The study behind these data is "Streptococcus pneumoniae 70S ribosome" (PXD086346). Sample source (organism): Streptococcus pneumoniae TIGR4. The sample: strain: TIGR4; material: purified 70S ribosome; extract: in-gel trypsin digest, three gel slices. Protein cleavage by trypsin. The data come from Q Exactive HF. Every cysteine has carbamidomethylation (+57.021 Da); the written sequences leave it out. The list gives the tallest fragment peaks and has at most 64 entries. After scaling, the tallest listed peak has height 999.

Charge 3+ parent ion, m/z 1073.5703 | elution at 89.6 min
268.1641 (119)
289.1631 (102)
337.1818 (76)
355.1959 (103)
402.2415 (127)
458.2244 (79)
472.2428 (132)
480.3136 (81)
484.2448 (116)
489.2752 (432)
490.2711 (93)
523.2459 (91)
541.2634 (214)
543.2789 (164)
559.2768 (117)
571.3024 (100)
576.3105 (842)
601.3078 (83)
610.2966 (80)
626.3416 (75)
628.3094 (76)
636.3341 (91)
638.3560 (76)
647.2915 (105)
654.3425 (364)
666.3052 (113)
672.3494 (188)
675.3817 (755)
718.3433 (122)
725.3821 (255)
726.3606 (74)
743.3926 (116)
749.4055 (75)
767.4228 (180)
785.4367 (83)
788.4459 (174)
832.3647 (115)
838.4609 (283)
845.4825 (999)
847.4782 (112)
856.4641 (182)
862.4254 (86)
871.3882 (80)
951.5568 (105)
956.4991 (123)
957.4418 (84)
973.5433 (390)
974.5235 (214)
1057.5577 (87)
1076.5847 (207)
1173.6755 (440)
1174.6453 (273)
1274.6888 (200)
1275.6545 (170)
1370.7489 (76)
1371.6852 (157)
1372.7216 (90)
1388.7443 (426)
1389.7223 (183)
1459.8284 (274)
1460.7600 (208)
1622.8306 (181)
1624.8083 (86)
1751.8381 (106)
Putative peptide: LTVGETAIAIGSPLGSEYANTVTQGIVSSLNR 45%; LTVGETAIAIGSPLGSEYANTVTQGIVSSINR 45%
Leucine and isoleucine cannot be told apart here.
Fragment annotation under the best match:
845.48: y8
576.31: y5
675.38: y6
1173.68: y11
489.28: y4
1388.74: y13
973.54: y9
654.34: b7-H2O
838.46: b9-H2O
1274.69: y12
672.35: b7
856.46: b9
1622.83: y15
767.42: b8-H2O
472.24: y4-NH3
402.24: y3
956.50: y9-NH3
268.16: int(PLG)
559.28: y5-NH3
951.56: b10-H2O
355.20: int(IGSP)
289.16: y2
1057.56: y10-NH3
785.44: b8
601.31: b6
1370.75: y13-H2O